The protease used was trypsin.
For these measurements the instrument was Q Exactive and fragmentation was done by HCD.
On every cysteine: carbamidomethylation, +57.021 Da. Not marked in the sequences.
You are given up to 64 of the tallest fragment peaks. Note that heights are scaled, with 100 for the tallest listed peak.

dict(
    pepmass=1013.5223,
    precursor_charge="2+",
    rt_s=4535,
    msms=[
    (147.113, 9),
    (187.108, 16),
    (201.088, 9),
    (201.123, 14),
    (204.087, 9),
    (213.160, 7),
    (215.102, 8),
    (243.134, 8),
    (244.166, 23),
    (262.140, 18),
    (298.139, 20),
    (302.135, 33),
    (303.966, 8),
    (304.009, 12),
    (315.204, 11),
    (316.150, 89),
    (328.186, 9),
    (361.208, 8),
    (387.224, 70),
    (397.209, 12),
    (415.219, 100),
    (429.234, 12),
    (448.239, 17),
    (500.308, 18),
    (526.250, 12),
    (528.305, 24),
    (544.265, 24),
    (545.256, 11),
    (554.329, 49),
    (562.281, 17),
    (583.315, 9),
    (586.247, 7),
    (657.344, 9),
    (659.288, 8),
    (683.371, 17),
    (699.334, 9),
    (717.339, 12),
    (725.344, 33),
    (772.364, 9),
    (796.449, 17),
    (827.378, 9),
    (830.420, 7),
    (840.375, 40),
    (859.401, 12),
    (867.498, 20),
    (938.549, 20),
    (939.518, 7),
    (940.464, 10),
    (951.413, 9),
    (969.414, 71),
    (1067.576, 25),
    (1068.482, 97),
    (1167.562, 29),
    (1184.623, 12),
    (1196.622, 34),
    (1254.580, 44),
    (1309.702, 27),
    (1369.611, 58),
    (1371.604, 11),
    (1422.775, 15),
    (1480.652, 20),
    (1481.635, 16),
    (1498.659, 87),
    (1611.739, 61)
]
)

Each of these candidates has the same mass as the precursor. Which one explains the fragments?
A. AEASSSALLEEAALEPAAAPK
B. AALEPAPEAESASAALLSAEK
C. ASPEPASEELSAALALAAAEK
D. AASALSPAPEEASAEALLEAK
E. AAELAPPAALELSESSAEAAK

The answer is A, AEASSSALLEEAALEPAAAPK.

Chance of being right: 0.99
Peak assignments: 147.113 y1; 201.088 b2; 244.166 y2; 298.139 int EPA; 315.204 y3; 554.329 y6; 586.247 b7-H2O; 683.371 y7; 699.334 b8-H2O; 717.339 b8; 796.449 y8; 830.420 b9; 867.498 y9; 938.549 y10; 1067.576 y11; 1196.622 y12; 1309.702 y13; 1422.775 y14
Probable co-eluting peptide: ISDVIEDSVVEDYNSVDK, 2+, precursor 1013.48. Ions: 201.123 b2; 262.140 y2; 316.150 b3; 361.208 y3; 415.219 b4; 448.239 y4; 528.305 b5; 562.281 y5; 657.344 b6; 725.344 y6; 840.375 y7; 859.401 b8; 969.414 y8; 1068.482 y9; 1167.562 y10; 1254.580 y11; 1369.611 y12; 1498.659 y13; 1611.739 y14